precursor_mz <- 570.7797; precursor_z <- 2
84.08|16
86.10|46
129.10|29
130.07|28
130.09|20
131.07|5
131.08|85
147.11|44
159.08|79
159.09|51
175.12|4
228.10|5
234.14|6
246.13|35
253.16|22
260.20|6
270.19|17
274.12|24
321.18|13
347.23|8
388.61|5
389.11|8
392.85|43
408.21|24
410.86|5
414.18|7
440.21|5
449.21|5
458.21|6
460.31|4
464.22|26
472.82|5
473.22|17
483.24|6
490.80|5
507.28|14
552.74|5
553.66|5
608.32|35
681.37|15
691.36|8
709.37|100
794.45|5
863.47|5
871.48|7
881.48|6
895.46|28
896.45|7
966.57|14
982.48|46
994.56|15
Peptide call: SASWTTVSSSK (near certain)
Formula: C48H77N13O19
Calculated mass: 1139.5459 Da
Bond coverage: 9 of 10
From protein: U3 small nucleolar RNA-associated protein 12 (DIP2, Q12220)
Species: Saccharomyces cerevisiae
Neutral mass: 1139.545 Da
Order taken from the database: S1-A2
Matched peaks: immonium K-NH3 = 84.08; y1-H2O = 129.10; y1-NH3 = 130.09; a2 = 131.08; y1 = 147.11; b2 = 159.08; immonium W = 159.09; b3-H2O = 228.10; y2 = 234.14; int SW = 274.12; y3 = 321.18; y4 = 408.21; b4-H2O = 414.18; y5 = 507.28; y6 = 608.32; y7-H2O = 691.36; y7 = 709.37; y8 = 895.46; y9 = 982.48

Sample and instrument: The sample material stems from Saccharomyces cerevisiae. The study tests whether N-terminal acetyltransferases NatA, NatB and NatC bind translating ribosomes that make specific sets of proteins, especially mitochondrial precursors for NatC. Protein A-tagged catalytic subunits (Ard1p, Nat3p, Mak3p) were immunoprecipitated by selective translating ribosome affinity purification, with an untagged strain as control. Co-purified proteins were identified by label-free LC-MS/MS in two independent experiments. The sample: strain: BY4741; material: cells; genotype: NAT3-protein A tagged; treatment: bait Nat3p (NatB); extract: IgG affinity purification of translating ribosomes (sel-TRAP). For digestion, trypsin was used. Note that the data were acquired on Q Exactive with HCD fragmentation.